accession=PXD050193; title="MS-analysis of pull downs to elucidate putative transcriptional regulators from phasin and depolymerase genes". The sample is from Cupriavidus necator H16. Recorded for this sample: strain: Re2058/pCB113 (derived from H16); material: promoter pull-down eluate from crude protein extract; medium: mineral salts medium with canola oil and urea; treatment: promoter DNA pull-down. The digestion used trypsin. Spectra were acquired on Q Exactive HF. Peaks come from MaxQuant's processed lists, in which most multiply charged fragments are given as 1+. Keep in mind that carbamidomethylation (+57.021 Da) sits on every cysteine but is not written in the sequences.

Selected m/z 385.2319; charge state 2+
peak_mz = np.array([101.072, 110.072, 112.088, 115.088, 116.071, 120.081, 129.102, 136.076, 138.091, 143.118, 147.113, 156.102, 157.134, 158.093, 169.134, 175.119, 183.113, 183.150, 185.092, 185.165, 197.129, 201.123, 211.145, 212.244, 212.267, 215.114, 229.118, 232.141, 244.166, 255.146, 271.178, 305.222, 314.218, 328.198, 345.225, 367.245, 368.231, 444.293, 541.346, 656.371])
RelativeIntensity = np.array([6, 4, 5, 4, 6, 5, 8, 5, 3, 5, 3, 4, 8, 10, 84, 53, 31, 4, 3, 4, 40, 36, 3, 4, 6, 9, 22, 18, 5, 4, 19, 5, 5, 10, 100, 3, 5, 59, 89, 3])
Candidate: LDPVIGR - likely, 70% / LDPVLGR - unlikely, 30%
I/L variants: identical fragment masses.
Measured neutral mass: 768.449 Da
Assigned peaks for the first candidate: {"y3": 345.225, "y5": 541.346, "int PV-CO": 169.134, "y4": 444.293, "y1": 175.119, "int PV": 197.129, "a2": 201.123, "b2": 229.118, "y5(2+)": 271.178, "y2": 232.141, "y3-NH3": 328.198, "y1-NH3": 158.093, "y2-NH3": 215.114, "imm R-NH3": 112.088, "y6": 656.371}